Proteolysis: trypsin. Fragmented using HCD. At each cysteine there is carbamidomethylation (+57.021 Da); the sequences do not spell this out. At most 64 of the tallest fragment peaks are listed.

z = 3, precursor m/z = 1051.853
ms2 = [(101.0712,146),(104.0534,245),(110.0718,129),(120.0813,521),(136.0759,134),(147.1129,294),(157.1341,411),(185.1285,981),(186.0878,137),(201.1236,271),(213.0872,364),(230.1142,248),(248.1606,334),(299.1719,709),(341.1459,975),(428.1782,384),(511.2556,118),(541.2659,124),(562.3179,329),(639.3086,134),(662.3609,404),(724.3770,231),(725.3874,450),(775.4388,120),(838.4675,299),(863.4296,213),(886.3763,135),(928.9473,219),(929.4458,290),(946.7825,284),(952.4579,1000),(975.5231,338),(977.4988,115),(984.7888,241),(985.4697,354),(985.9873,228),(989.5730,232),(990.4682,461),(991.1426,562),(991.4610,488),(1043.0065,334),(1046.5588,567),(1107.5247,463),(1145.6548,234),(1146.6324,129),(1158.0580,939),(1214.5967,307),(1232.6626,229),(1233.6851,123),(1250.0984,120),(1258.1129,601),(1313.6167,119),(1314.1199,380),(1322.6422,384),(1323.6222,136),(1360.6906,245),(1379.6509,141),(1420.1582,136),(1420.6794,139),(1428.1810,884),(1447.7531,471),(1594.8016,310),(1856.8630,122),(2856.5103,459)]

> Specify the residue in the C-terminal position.
It is lysine (K).

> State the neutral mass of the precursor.
3152.537 Da, the result of (m/z minus 1.00728) times 3.

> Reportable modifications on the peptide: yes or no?
No, nothing to report.

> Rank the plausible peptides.
LANPDQSLTEDIMMFSQSVAHLYSNLTK
Confidence in the match: very strong, 99%

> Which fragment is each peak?
147.1129 y1 | 248.1606 y2 | 562.3179 y5 | 725.3874 y6 | 838.4675 y7 | 975.5231 y8 | 1046.5588 y9 | 1232.6626 y11 | 1447.7531 y13 | 724.3770 y13++ | 1594.8016 y14 | 863.4296 y15++ | 928.9473 y16++ | 1043.0065 y18++ | 1107.5247 y19++ | 1158.0580 y20++ | 1214.5967 y21++ | 1258.1129 y22++ | 1379.6509 y24++ | 1428.1810 y25++ | 952.4579 y25+++ | 990.4682 y26+++ | 185.1285 b2 | 299.1719 b3 | 511.2556 b5 | 639.3086 b6 | 1313.6167 y23-NH3++ | 157.1341 a2 | 186.0878 int AN | 201.1236 int SL | 213.0872 int PD | 341.1459 int PDQ | 428.1782 int PDQS | 101.0712 immonium Q | 104.0534 immonium M | 110.0718 immonium H | 120.0813 immonium F | 136.0759 immonium Y | 929.4458 y16++ iso1